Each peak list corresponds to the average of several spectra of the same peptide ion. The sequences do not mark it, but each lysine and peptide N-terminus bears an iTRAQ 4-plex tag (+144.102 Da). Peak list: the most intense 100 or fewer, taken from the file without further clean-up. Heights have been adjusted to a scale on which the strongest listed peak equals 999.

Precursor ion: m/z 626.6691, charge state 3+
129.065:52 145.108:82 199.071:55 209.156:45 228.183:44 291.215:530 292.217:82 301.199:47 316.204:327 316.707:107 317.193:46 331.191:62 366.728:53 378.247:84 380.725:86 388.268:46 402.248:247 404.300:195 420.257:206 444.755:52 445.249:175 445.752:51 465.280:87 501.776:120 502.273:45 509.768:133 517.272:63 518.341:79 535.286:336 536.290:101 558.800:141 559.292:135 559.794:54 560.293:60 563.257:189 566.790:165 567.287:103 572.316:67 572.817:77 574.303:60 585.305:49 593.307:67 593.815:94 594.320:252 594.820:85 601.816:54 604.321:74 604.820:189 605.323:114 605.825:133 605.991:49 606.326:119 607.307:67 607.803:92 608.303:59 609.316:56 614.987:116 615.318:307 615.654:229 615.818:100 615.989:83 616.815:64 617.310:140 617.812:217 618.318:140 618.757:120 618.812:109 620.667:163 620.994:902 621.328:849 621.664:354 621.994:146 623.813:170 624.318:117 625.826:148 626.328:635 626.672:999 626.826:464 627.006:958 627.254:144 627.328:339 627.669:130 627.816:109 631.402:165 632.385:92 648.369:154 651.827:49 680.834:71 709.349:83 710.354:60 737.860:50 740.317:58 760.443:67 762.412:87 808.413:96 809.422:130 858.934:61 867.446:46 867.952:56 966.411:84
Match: KVDEQNNNIDEK
Match confidence: 99%
Molecular formula: C70[13C]9H132N21[15N]3O28
Calculated mass: 1876.9856 Da
Matched intensity: 50%
Backbone bonds with an ion: 10 of 11
Ions assigned: cleaved tag (145.108); b1++ (209.156); y1 (291.215); y1 M+1 (292.217); b3++ (316.204); b3++ M+1 (316.707); b4++ (380.725); y2-H2O (402.248); y2 (420.257); b5++ (444.755); b6++ (501.776); b6++ M+1 (502.273); y3-H2O (517.272); y3 (535.286); y3 M+1 (536.290); b7++ (558.800); b7++ M+1 (559.292); b7++ M+2 (559.794); b7++ M+3 (560.293); b8-NH3++ (607.307); b8-NH3++ M+1 (607.803); b8-NH3++ M+2 (608.303); p-H2O+++ (620.667); p-NH3+++ (620.994); p-NH3+++ M+1 (621.328); p-NH3+++ M+2 (621.664); p-NH3+++ M+3 (621.994); p+++ (626.672); p+++ M+1 (627.006); b3 (631.402); y4 (648.369); b4 (760.443); y5 (762.412)

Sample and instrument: Organism of origin: Plasmodium falciparum. Tandem mass spectra were obtained by HCD.